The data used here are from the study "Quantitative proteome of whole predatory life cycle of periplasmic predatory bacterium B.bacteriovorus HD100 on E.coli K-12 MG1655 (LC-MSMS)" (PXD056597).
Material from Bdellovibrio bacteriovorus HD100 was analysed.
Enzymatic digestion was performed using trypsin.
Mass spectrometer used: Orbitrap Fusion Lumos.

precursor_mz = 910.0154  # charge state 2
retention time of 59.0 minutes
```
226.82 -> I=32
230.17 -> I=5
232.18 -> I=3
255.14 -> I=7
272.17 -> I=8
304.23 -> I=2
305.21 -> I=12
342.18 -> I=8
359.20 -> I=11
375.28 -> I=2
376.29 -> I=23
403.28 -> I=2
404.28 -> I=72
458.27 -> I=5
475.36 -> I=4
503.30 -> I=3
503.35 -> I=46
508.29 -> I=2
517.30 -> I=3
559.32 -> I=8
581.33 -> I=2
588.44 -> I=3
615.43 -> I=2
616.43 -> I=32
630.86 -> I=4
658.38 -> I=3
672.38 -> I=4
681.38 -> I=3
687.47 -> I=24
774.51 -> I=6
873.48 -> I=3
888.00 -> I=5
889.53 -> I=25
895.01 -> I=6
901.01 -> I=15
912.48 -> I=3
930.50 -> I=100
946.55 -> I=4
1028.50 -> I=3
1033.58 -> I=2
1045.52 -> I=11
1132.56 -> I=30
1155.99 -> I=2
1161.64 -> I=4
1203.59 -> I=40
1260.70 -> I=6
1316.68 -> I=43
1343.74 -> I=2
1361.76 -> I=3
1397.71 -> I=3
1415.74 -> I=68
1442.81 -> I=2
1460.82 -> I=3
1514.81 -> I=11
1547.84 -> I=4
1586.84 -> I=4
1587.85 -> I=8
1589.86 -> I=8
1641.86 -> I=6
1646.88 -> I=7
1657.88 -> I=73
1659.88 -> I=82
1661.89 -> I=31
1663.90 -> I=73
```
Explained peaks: [(559.32, "y5"), (658.38, "y6"), (873.48, "y8"), (946.55, "b6"), (1033.58, "b7"), (517.30, "b7^2"), (1161.64, "b8"), (581.33, "b8^2"), (1260.70, "b9"), (630.86, "b9^2"), (508.29, "b7-H2O^2"), (1514.81, "b12-NH3"), (901.01, "precursor-H2O^2"), (305.21, "whole tag")]
Ranking:
- (+304.21)-RGNTGRSQVAEALR (prob. 90%)
Modifications: a TMTpro tag on the N-terminus
Error: +1.0 ppm
Explained intensity: 8%
Bond coverage: 4 of 13
Source protein: Chemotaxis protein (B9G79_13230, A0A1Z3NAH1)
Order taken from the database: R1-R6, A10-R14